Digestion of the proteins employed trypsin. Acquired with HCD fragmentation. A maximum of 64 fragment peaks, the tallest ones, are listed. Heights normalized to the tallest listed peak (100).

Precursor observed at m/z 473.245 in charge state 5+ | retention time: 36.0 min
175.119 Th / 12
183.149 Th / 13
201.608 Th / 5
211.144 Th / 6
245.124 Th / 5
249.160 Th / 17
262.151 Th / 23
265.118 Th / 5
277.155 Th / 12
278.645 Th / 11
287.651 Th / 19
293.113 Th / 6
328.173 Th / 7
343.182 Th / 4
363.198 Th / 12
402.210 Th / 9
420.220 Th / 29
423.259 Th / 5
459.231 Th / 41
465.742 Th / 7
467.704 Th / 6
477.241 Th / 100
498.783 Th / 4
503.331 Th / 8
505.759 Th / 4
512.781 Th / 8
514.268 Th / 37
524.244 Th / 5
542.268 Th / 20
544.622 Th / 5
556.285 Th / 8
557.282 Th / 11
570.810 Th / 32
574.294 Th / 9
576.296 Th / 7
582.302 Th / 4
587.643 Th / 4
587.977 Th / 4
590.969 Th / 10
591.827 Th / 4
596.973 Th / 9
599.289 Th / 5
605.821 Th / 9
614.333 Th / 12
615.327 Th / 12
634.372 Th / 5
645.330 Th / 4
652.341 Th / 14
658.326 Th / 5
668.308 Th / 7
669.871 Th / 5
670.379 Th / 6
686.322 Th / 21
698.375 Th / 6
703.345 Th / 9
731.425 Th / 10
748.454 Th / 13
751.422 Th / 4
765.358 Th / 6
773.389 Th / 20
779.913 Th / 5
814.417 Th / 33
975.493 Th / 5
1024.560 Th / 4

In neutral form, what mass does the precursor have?
Evaluating 5 × (m/z − 1.00728) gives 2361.189 Da.

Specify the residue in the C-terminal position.
Arginine (R)

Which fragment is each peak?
{"175.119": "y1+ +R", "262.151": "y2+ +S", "363.198": "y3+ +T", "420.220": "y4+ +G", "477.241": "y5+ +G", "574.294": "y6+ +P", "287.651": "y6++", "328.173": "b3+ +GNR", "542.268": "b5+ +VD", "599.289": "b6+ +G", "686.322": "b7+ +S", "814.417": "b8+ +K", "1024.560": "b10+ +PI", "512.781": "b10++", "605.821": "b11++ +W", "669.871": "b12++ +K", "596.973": "b16+++", "245.124": "y2-NH3+", "402.210": "y4-H2O+", "201.608": "y4-H2O++", "459.231": "y5-H2O+", "556.285": "y6-H2O+", "278.645": "y6-H2O++", "668.308": "b7-H2O+", "658.326": "a7+", "183.149": "int. PI-CO", "211.144": "int. PI", "265.118": "int. YE-CO", "293.113": "int. YE", "670.379": "b12++ isotope"}

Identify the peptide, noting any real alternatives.
GNRVDGSKPIWKYETGPGGTSR
Probability: 0.99

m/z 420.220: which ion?
It is y4+ at m/z 420.220: the last 4 residues (GTSR), charge 1+.

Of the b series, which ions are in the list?
b3, b5, b6, b7, b8, b10, b11, b12 and b16.

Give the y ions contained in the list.
y1, y2, y3, y4, y5 and y6.

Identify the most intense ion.
At m/z 477.241 the ion is y5+, which denotes the last 5 residues (GGTSR), charge 1+.